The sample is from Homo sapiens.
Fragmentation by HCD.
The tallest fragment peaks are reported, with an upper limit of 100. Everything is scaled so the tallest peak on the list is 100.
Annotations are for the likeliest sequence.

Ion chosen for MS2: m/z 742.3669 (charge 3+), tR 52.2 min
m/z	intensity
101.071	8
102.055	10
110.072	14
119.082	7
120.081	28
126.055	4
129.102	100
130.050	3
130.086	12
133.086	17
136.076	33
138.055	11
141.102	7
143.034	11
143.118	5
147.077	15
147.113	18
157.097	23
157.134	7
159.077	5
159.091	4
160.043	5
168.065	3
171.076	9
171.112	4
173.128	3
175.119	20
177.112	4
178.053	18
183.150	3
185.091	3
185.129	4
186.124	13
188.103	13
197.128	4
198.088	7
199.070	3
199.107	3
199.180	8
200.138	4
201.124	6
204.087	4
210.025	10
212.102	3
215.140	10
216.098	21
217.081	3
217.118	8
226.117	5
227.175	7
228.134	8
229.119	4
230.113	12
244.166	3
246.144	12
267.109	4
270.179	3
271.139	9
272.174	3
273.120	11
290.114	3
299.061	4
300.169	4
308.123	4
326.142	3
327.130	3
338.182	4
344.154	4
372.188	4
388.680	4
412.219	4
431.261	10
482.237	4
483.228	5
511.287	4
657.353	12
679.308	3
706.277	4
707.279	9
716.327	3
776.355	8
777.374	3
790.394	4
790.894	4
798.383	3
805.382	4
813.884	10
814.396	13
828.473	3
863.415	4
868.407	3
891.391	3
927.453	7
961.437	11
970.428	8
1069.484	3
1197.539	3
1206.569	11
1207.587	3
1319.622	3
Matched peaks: imm Q (101.071); imm E (102.055); a2 (129.102); y1-NH3 (130.050); imm Y (136.076); y1 (147.077); b2 (157.097); int(TGA-H2O) (212.102); y2-H2O (228.134); y2-NH3 (229.119); int(TGA) (230.113); y2 (246.144); b3 (271.139); int(NTG) (273.120); int(GSY-H2O) (290.114); int(GSY) (308.123); int(NTGA) (344.154); b4 (372.188); int(PEGK) (412.219); y4 (431.261); b6-H2O (482.237); int(PEGKV) (511.287); y6 (657.353); b15-NH3²⁺ (776.355); y14-NH3²⁺ (805.382); y14²⁺ (813.884); y15²⁺ (863.415); y17²⁺ (927.453); y10 (1206.569)
Call: GVNTGAVGSYIYDRDPEGKVQ (99%)
Molecular formula: C96H149N27O34; Theoretical neutral mass: 2224.0760 Da; Measured neutral mass: 2224.079 Da